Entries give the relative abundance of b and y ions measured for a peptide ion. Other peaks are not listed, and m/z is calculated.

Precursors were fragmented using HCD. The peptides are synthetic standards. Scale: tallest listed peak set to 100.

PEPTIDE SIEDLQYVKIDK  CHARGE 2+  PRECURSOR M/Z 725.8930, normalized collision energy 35
{147.1128, 29.2} "y1", {201.1234, 100.0} "b2", {262.1397, 41.6} "y2", {330.1660, 15.4} "b3", {375.2238, 31.3} "y3", {445.1929, 36.7} "b4"
{503.3188, 54.7} "y4", {503.8002, 4.9} "y8^2+", {558.2770, 16.9} "b5", {561.3137, 6.0} "y9^2+", {602.3872, 31.5} "y5", {625.8350, 12.8} "y10^2+"
{686.3356, 6.7} "b6", {765.4505, 46.0} "y6", {849.3989, 7.7} "b7", {893.5091, 23.5} "y7", {1006.5931, 13.9} "y8", {1121.6201, 21.6} "y9"
{1250.6627, 33.7} "y10"

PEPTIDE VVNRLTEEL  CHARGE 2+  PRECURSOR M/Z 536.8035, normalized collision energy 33
{132.1019, 50.4} "y1", {199.1441, 23.5} "b2", {235.1477, 0.8} "b4^2+", {261.1445, 8.5} "y2", {313.1870, 1.4} "b3", {342.2136, 1.7} "b6^2+"
{390.1871, 1.5} "y3", {406.7349, 2.7} "b7^2+", {469.2881, 23.7} "b4", {471.2562, 1.9} "b8^2+", {491.2348, 0.8} "y4", {582.3722, 14.6} "b5"
{683.4199, 28.1} "b6", {760.4199, 5.4} "y6", {812.4625, 90.5} "b7", {874.4629, 100.0} "y7", {941.5051, 68.3} "b8", {973.5313, 30.1} "y8"

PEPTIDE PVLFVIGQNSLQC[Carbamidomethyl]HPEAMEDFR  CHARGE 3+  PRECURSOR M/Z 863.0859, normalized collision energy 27
{175.1190, 7.2} "y1", {197.1284, 65.2} "b2", {310.2125, 61.0} "b3", {322.1874, 63.7} "y2", {437.2143, 5.7} "y3", {457.2809, 48.6} "b4"
{556.3494, 48.8} "b5", {566.2480, 3.9} "y9^2+", {566.2569, 3.9} "y4", {646.2634, 2.2} "y10^2+", {669.4334, 18.2} "b6", {697.2974, 2.6} "y5"
{710.2927, 4.3} "y11^2+", {726.4549, 3.1} "b7", {766.8347, 4.4} "y12^2+", {768.3345, 6.4} "y6", {810.3507, 6.3} "y13^2+", {931.4014, 11.3} "y15^2+"
{959.9122, 100.0} "y16^2+", {994.4299, 35.4} "y8", {1016.4542, 81.1} "y17^2+", {1065.9884, 42.8} "y18^2+", {1131.4888, 11.4} "y9", {1133.5352, 6.6} "b20^2+"
{1139.5226, 46.4} "y19^2+", {1196.0647, 26.8} "y20^2+", {1291.5194, 7.3} "y10", {1419.5780, 5.3} "y11"

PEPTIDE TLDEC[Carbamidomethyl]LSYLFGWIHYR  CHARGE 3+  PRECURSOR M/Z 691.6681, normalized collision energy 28
{175.1190, 8.0} "y1", {215.1390, 51.8} "b2", {294.6663, 2.5} "y4^2+", {330.1660, 18.0} "b3", {338.1823, 10.9} "y2", {387.7059, 2.8} "y5^2+"
{416.2166, 4.9} "y6^2+", {459.2086, 3.7} "b4", {475.2412, 17.9} "y3", {489.7509, 8.8} "y7^2+", {546.2929, 4.4} "y8^2+", {588.3253, 14.8} "y4"
{627.8246, 7.8} "y9^2+", {671.3406, 20.5} "y10^2+", {727.8826, 14.5} "y11^2+", {774.4045, 9.0} "y5", {807.8979, 25.6} "y12^2+", {831.4260, 29.6} "y6"
{872.4193, 24.5} "y13^2+", {929.9327, 100.0} "y14^2+", {978.4944, 32.4} "y7", {986.4747, 4.9} "y15^2+", {1091.5785, 13.7} "y8", {1254.6418, 9.3} "y9"
{1341.6738, 10.0} "y10", {1454.7579, 3.4} "y11"

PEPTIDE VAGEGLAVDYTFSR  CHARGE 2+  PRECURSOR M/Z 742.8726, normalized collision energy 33
{171.1128, 43.8} "b2", {175.1190, 12.1} "y1", {228.1343, 30.3} "b3", {262.1510, 7.8} "y2", {357.1768, 14.8} "b4", {409.2194, 8.1} "y3"
{414.1983, 3.8} "b5", {510.2671, 14.2} "y4", {527.2824, 7.2} "b6", {598.3195, 5.4} "b7", {629.3091, 1.1} "y11^2+", {673.3304, 54.8} "y5"
{697.3879, 0.9} "b8", {788.3574, 57.8} "y6", {887.4258, 61.3} "y7", {958.4629, 100.0} "y8", {1071.5470, 15.4} "y9", {1128.5684, 47.3} "y10"
{1257.6110, 4.9} "y11", {1314.6324, 20.8} "y12", {1385.6696, 4.7} "y13"